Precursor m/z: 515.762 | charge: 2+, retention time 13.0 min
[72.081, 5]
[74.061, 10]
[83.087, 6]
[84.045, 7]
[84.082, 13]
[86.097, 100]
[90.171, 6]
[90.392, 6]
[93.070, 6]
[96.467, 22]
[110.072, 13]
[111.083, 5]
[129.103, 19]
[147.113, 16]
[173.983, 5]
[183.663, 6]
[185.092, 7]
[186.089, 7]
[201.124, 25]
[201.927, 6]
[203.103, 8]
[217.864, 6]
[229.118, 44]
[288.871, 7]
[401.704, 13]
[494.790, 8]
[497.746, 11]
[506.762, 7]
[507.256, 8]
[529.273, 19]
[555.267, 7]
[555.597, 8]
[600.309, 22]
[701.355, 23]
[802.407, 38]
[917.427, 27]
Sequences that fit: {"IDTTAGSHTK": 0.99}
Formula: C42H71N13O17
Intensity explained: 74%
Bonds covered: 6 of 9
Taxon: Pristionchus pacificus
Stretches of unproven order: G6-T9
Marked peaks: 74.06 imm T; 84.08 imm K-NH3; 86.10 imm L/I; 110.07 imm H; 129.10 y1-H2O; 147.11 y1; 185.09 TT-H2O internal; 201.12 a2; 203.10 TT internal; 229.12 b2; 401.70 y8++; 506.76 precursor-H2O++; 529.27 y5; 600.31 y6; 701.36 y7; 802.41 y8; 917.43 y9

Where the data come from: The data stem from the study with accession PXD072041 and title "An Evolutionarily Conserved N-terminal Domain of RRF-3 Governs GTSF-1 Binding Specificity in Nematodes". The study covers Caenorhabditis briggsae and Pristionchus pacificus. Conditions of this sample: material: whole animals (gravid adults); genotype: wild type; treatment: IgG control (rabbit IgG); time: adult; extract: immunoprecipitation. Digestion: trypsin. The instrument in this experiment was Q Exactive Plus; ions were fragmented by HCD.